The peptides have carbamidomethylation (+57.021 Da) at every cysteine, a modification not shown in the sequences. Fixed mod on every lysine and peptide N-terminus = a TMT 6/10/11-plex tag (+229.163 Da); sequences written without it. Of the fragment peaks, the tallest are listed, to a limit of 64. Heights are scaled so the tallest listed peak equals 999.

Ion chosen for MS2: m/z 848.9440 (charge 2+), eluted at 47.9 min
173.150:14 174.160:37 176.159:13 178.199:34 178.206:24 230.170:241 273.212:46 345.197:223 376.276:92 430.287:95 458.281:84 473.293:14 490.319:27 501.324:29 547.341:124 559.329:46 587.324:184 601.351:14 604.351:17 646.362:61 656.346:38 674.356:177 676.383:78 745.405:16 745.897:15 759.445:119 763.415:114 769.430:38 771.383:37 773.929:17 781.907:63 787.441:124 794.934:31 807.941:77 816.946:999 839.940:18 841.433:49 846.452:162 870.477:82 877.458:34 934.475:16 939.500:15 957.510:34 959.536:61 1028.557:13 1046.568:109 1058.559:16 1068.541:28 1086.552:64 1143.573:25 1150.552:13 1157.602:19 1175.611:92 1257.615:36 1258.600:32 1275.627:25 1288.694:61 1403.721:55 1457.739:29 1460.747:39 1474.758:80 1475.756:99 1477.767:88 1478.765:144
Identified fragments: 376.276 = y1; 490.319 = y2; 547.341 = y3; 676.383 = y4; 763.415 = y5; 345.197 = b1; 458.281 = b2; 587.324 = b3; 674.356 = b4; 787.441 = b5; 934.475 = b6; 1150.552 = b8; 473.293 = y2-NH3; 745.405 = y5-H2O; 846.452 = y6-CH4SO; 959.536 = y7-CH4SO; 1046.568 = y8-CH4SO; 1175.611 = y9-CH4SO; 1288.694 = y10-CH4SO; 656.346 = b4-H2O; 769.430 = b5-H2O; 870.477 = b6-CH4SO; 957.510 = b7-CH4SO; 1086.552 = b8-CH4SO; 1143.573 = b9-CH4SO; 1257.615 = b10-CH4SO; 430.287 = a2; 559.329 = a3; 646.362 = a4; 759.445 = a5; 816.946 = precursor-CH4SO²⁺; 839.940 = precursor-H2O²⁺; 230.170 = tag ion
Possible sequences:
#1 DIESLM(+15.99)SEGNK (secure)
Modifications: oxidation on M6
Molecular formula: C65[13C]8H123N15[15N]2O26S
Calculated monoisotopic mass: 1695.8755 Da
Mass error: -1.2 ppm
Share of listed intensity explained: 75%
Backbone bonds with an ion: 10 of 10
Precursor neutral mass: 1695.873 Da
Order taken from the database: none

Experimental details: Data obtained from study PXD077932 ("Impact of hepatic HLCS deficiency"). The sample under study is from Mus musculus. Conditions of this sample: run type: fraction series; material: liver; genotype: Hlcs floxed; time: 24 h fasted; tmt mix: eGFP-injected control and iCre-injected Hlcs liver knockout; fraction: 16. The protease used was trypsin. The instrument was Orbitrap Fusion Lumos, and the fragmentation method was HCD.